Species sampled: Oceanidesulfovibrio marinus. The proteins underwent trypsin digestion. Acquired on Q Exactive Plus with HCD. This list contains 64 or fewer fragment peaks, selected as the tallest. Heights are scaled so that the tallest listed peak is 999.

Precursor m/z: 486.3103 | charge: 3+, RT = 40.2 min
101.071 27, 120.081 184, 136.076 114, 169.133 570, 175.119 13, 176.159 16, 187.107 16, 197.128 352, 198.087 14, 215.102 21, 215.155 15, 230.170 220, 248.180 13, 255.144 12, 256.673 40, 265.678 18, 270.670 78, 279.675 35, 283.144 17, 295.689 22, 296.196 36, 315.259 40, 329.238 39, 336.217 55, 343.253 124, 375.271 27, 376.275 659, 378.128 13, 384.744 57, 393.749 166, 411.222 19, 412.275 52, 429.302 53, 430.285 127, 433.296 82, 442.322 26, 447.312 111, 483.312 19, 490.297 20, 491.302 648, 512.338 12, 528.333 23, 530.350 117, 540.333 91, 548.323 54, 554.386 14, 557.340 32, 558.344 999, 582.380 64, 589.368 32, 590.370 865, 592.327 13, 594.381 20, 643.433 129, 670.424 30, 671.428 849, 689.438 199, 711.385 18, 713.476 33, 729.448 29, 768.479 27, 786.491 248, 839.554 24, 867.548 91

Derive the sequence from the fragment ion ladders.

Neutral mass 1455.909 Da (precursor m/z 486.3103, 3+).

y series | from C-terminus | start H2O + H+ (19.018):
y1 376.275: +357.257 = K(+229.16)
y2 491.302: +115.027 = D
y3 590.370: +99.068 = V
y4 689.438: +99.068 = V
y5 786.491: +97.053 = P
Intact peptide (MH+) less the final y ion: 670.43 = residues not identified by this step

Here is the b series, read from the N-terminus and starting from a proton (1.007):
b1 343.253: +342.246 = L/I with the terminal +229.16
b2 430.285: +87.032 = S
b3 558.344: +128.059 = Q
b4 671.428: +113.084 = L/I
b5 768.479: +97.051 = P
b6 867.548: +99.069 = V
From the final b ion to the full peptide (MH+, water subtracted): 571.36 = residues not identified by this step

Match = (tmt)-ISQLPVVDK(tmt), mass (calc.) = 1455.907 Da. The masses do not tell L from I, so that choice is not read from the ladders.

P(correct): 99%
Peak labels: 101.071: imm(Q); 169.133: internal PV-CO; 187.107: internal VD-CO; 197.128: internal PV; 215.102: internal VD; 230.170: tag ion; 295.689: y3++; 296.196: internal PVV; 315.259: a1; 336.217: y4-H2O++; 343.253: b1; 376.275: y1; 384.744: y5-H2O++; 393.749: y5++; 411.222: internal PVVD; 412.275: b2-H2O; 430.285: b2; 491.302: y2; 530.350: a3; 540.333: b3-H2O; 558.344: b3; 590.370: y3; 643.433: a4; 671.428: b4; 689.438: y4; 768.479: b5; 786.491: y5; 839.554: a6; 867.548: b6